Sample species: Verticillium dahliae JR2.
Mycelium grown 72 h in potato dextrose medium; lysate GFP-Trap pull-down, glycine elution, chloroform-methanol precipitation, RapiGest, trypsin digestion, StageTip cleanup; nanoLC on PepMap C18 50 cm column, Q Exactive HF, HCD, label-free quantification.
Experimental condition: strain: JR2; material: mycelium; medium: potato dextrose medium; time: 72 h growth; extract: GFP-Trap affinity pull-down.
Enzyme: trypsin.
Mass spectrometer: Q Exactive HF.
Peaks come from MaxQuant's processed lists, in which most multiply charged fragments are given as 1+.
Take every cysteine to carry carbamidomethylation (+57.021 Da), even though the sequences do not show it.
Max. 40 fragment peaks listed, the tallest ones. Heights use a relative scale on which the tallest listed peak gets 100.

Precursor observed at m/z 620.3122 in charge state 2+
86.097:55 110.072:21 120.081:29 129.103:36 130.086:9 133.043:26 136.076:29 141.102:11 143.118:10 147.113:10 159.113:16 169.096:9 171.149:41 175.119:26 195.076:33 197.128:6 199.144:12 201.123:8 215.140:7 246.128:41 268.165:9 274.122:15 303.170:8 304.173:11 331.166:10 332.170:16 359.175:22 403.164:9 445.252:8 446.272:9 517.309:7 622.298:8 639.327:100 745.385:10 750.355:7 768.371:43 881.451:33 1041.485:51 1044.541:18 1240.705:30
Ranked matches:
  VVCIEPGYFR (confidence 99%)
Mods: only the fixed ones
Chemical formula: C57H86N14O15S
Calculated mass: 1238.6118 Da
Error: -1.6 ppm
Share of listed intensity explained: 64%
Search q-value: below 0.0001
From protein: 3-oxoacyl-[acyl-carrier-protein] reductase (BJF96_g8268, A0A2J8BUG1)
Residues: 172-181
Species: Verticillium dahliae
Observed mass: 1238.610 Da
Order not shown by the fragments: P6-F9
Interpreted peaks: immonium L/I at 86.097, immonium F at 120.081, immonium C(cam) at 133.043, immonium Y at 136.076, a2 at 171.149, y1 at 175.119, b2 at 199.144, int. CI-CO at 246.128, int. CI at 274.122, b3 at 359.175, int. CIE at 403.164, y5-NH3 at 622.298, y5 at 639.327, y6-H2O at 750.355, y6 at 768.371, y7 at 881.451, y8 at 1041.485